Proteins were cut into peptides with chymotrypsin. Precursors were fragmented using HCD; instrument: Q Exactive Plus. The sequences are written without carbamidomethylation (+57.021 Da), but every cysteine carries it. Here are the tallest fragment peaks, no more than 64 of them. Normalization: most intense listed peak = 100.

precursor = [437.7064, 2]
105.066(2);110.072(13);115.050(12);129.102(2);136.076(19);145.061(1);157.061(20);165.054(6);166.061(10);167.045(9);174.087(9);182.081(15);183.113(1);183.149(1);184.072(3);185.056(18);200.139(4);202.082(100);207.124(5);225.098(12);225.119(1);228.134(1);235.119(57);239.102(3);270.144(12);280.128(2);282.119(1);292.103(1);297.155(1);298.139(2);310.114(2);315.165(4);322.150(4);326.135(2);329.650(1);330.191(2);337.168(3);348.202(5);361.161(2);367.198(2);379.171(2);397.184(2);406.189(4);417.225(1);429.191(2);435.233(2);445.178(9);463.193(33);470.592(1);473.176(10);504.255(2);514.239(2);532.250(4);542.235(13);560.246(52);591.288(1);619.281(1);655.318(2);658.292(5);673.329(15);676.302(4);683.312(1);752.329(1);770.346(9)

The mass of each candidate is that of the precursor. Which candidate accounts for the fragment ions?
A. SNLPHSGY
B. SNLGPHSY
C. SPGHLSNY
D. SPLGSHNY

A; SNLPHSGY. The b and y ions that match come to 9 for A, 6 for B, 2 for C and 1 for D.

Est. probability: 0.99
Peak labels: 182.081 is y1, 239.102 is y2, 326.135 is y3, 463.193 is y4, 560.246 is y5, 673.329 is y6, 337.168 is y6²⁺, 202.082 is b2, 315.165 is b3, 445.178 is y4-H2O, 542.235 is y5-H2O, 655.318 is y6-H2O, 770.346 is y7-NH3, 184.072 is b2-H2O, 185.056 is b2-NH3, 297.155 is b3-H2O, 298.139 is b3-NH3, 532.250 is b5-NH3, 619.281 is b6-NH3, 676.302 is b7-NH3, 174.087 is a2, 429.191 is prec-NH3²⁺, 145.061 is int(SG), 200.139 is int(NL-CO), 207.124 is int(PH-CO), 225.098 is int(HS), 228.134 is int(NL), 235.119 is int(PH), 282.119 is int(HSG), 322.150 is int(PHS), 348.202 is int(LPH), 379.171 is int(PHSG), 435.233 is int(LPHS), 110.072 is Imm-H, 136.076 is Imm-Y